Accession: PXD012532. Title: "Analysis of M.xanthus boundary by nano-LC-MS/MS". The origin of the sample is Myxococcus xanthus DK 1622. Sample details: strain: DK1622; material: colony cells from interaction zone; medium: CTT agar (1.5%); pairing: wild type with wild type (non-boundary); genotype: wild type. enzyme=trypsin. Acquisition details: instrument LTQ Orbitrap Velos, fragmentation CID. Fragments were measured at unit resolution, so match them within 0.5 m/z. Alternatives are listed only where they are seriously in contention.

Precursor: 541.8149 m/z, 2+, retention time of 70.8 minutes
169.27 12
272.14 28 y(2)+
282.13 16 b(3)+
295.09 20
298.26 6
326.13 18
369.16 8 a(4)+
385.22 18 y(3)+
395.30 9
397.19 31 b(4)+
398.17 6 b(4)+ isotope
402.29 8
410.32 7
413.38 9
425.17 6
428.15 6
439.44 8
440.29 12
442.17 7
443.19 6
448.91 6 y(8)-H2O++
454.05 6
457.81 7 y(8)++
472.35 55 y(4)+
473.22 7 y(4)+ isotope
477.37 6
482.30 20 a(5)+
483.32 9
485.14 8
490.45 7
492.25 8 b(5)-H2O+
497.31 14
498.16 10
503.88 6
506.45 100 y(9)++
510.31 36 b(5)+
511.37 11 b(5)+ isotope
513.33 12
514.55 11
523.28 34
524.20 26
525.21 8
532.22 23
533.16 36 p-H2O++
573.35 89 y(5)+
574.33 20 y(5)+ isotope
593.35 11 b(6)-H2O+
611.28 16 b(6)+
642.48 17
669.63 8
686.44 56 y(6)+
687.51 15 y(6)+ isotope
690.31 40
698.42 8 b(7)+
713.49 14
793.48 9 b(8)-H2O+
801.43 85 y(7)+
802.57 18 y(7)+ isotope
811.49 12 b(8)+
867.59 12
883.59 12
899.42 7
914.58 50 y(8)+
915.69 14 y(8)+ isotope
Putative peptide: APLDLTSLPR
P(correct): 99%
Modifications: none
Mass error: +1.9 ppm
Share of listed intensity explained: 65%
Bond coverage: 8 of 9
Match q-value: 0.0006
Protein: Aminotransferase, class I (MXAN_0531, Q1DEX3)
Location: 2-11
Taxon: Myxococcus xanthus
Measured neutral mass: 1081.615 Da
Order taken from the database: P9-R10